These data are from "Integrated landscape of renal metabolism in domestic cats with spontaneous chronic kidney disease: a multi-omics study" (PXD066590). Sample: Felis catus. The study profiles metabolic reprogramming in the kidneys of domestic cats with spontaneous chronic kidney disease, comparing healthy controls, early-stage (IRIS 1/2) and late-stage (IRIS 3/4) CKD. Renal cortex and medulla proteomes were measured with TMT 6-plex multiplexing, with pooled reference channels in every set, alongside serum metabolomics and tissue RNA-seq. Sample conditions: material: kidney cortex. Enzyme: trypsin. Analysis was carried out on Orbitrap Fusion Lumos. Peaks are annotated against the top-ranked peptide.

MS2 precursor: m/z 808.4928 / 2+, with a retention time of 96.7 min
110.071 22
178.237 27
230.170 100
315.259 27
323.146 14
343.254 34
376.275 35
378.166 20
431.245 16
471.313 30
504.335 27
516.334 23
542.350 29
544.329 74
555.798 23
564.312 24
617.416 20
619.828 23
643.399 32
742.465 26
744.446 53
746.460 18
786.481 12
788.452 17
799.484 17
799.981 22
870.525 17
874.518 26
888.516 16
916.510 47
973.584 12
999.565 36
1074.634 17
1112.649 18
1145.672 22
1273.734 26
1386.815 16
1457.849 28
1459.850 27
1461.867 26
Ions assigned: 376.275: y1 +K[TMT6plex]; 504.335: y2 +Q; 617.416: y3 +L; 746.460: y4 +E; 874.518: y5 +Q; 973.584: y6 +V; 1074.634: y7 +T; 1145.672: y8 +A; 1273.734: y9 +Q; 343.254: b1 +[TMT6plex]-L; 471.313: b2 +Q; 542.350: b3 +A; 643.399: b4 +T; 742.465: b5 +V; 870.525: b6 +Q; 999.565: b7 +E; 1112.649: b8 +L; 315.259: a1; 799.484: precursor-H2O++; 799.981: precursor-NH3++; 230.170: whole tag
Sequences that fit:
1. [TMT6plex]-LQATVQELQK[TMT6plex] (99%)
Mods: a TMT 6/10/11-plex tag on the N-terminus and a TMT 6/10/11-plex tag on K10
Formula: C66[13C]8H128N16[15N]2O21
Precursor error: -0.0 ppm
Bond coverage: 9 of 9
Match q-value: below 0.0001
Source protein: Coronin (CORO1A, A0ABI7ZW80)
Protein positions: 453-462
Organism: Felis catus
Observed mass: 1614.971 Da
Residues the ladder does not order: none